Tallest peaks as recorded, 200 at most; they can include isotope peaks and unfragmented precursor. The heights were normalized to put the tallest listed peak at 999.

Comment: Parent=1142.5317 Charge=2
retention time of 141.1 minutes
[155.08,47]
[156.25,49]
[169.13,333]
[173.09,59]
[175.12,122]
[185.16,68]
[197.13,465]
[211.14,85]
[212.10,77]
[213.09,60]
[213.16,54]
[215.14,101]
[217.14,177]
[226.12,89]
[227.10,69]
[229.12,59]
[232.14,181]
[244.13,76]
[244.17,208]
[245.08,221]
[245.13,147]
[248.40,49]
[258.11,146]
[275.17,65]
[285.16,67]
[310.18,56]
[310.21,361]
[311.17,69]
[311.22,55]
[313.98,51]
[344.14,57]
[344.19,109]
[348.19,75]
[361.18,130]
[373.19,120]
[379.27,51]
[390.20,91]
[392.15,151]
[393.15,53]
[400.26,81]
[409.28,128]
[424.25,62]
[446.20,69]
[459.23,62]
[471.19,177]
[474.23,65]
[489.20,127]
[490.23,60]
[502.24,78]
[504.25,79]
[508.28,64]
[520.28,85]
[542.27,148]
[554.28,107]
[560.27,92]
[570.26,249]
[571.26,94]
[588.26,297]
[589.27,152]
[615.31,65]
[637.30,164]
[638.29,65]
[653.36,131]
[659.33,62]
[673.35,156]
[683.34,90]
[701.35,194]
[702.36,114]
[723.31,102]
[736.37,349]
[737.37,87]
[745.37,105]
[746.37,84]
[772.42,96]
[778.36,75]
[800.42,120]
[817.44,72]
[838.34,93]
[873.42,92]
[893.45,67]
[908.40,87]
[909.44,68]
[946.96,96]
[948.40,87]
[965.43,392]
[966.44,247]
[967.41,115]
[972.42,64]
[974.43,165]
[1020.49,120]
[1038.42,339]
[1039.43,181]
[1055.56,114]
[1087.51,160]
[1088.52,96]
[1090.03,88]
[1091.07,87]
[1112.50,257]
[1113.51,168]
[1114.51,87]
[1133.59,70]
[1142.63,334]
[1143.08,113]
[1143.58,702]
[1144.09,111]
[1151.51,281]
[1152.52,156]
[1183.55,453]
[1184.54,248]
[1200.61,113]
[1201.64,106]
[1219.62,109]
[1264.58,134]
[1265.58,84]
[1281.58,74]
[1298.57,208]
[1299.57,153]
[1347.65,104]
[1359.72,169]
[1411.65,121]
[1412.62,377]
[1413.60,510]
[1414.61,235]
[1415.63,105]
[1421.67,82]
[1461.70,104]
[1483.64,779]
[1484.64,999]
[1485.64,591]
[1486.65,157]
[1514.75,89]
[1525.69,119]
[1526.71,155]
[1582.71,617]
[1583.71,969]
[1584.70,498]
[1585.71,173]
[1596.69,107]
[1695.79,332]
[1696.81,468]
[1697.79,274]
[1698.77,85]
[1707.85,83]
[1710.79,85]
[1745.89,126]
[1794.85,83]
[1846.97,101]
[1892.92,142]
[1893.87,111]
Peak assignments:
ion	m/z
y3 +GAK	275.17
y4 +D	390.20
y6 +M[Oxidation]W	723.31
y7 +D	838.34
y9 +AE	1038.42
y10 +I	1151.51
y11 +I	1264.58
y12 +F	1411.65
y13 +N	1525.69
y15 +GL	1695.79
b2 +ML	245.13
b3 +Q	373.19
b4 +E	502.24
b8	873.42
b9 +F	1020.49
b10 +I	1133.59
y10-CH4SO	1087.51
y12-CH4SO	1347.65
y13-CH4SO	1461.70
y17-H2O	1893.87
a2	217.14
y9 iso1	1039.43
y10-CH4SO iso1	1088.52
y10 iso1	1152.52
y11 iso1	1265.58
Peptide matches: {"MLQESGLNFIIAEDM[Oxidation]WDGAK": 0.90}
Modifications: oxidation on M15
Theoretical neutral mass: 2283.0552 Da
Precursor mass error: -2.8 ppm
Source protein: Succinate--CoA ligase [ADP-forming] subunit beta (sucC, O67546)
Location: 356-375
Precursor neutral mass: 2283.049 Da
Order taken from the database: M1-L2, G6-L7, A12-E13, M15-W16, G18-K20

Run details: Species of origin: Aquifex aeolicus. Conditions of this sample: strain: VF5; material: cells; medium: SME mineral medium with thiosulfate under H2/CO2; time: late exponential phase; extract: total protein extract (5% SDS), S-Trap digestion. Proteins were proteolysed with trypsin. Acquisition: HCD on Q Exactive.